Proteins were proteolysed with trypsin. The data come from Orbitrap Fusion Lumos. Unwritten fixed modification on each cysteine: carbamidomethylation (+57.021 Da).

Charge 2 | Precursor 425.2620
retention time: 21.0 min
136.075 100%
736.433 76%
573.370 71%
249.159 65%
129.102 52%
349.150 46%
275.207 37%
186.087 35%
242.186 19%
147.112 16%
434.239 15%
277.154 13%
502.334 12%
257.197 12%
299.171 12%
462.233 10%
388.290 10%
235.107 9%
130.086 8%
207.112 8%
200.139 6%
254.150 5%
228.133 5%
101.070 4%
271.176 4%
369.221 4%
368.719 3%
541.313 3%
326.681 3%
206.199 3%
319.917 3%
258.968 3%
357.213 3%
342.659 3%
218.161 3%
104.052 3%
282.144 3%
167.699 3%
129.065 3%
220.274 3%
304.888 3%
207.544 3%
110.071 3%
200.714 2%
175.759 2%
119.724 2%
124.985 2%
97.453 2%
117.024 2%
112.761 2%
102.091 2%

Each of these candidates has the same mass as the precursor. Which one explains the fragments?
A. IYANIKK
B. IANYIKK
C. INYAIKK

Best fit: A
Matches among the b and y ions: 9 for A, 7 for B and 7 for C.

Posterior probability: 99%
Assigned peaks: {"y1-18": 129.102, "y1-17": 130.086, "immonium Y": 136.075, "y1": 147.112, "internal AN": 186.087, "internal NI-28": 200.139, "internal YA-28": 207.112, "internal NI": 228.133, "internal YA": 235.107, "internal IK": 242.186, "a2": 249.159, "y2-18": 257.197, "y2": 275.207, "b2": 277.154, "internal ANI": 299.171, "internal YAN": 349.150, "y6^2": 368.719, "y3": 388.290, "a4": 434.239, "b4": 462.233, "y4": 502.334, "y5": 573.370, "y6": 736.433}